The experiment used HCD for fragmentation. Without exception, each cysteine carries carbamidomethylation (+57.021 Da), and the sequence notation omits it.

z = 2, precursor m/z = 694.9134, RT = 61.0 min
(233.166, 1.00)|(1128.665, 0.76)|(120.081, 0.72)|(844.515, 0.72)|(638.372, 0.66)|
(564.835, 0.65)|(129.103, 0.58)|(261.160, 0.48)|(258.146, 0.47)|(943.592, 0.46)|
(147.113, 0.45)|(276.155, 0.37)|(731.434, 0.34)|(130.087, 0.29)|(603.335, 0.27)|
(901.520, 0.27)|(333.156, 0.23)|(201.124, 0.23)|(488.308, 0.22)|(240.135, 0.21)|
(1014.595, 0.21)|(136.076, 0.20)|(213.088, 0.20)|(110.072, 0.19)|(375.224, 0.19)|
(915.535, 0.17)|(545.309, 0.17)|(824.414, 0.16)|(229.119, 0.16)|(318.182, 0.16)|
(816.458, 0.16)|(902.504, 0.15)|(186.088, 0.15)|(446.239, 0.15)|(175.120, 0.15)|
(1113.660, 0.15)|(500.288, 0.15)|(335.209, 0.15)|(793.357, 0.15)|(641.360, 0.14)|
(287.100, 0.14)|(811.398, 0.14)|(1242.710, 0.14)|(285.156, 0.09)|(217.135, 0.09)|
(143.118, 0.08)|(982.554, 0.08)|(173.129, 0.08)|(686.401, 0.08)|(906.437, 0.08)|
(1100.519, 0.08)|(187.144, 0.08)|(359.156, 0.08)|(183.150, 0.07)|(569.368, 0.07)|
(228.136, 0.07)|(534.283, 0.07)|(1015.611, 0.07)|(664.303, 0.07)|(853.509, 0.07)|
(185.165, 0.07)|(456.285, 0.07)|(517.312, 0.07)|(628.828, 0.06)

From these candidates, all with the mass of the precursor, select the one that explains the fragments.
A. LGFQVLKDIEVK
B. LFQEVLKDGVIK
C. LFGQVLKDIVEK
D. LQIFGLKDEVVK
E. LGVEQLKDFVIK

Choose C, LFGQVLKDIVEK. b and y ion matches: 14 for A, 6 for B, 19 for C, 4 for D and 4 for E.

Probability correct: 0.99
What each peak is:
a2 233.166
y10 1128.665
immonium F 120.081
y7 844.515
y11++ 638.372
y10++ 564.835
y1-H2O 129.103
b2 261.160
y2-H2O 258.146
y8 943.592
y1 147.113
y2 276.155
y6 731.434
y1-NH3 130.087
y5 603.335
b8 901.520
int FGQ 333.156
int DI-CO 201.124
y4 488.308
b9 1014.595
y3 375.224
b5 545.309
int DI 229.119
b3 318.182
int GQ 186.088
b4 446.239
b10 1113.660
b6-NH3 641.360
b11 1242.710
int GQV 285.156
p-NH3++ 686.401
int QV 228.136
int VLKD 456.285
a5 517.312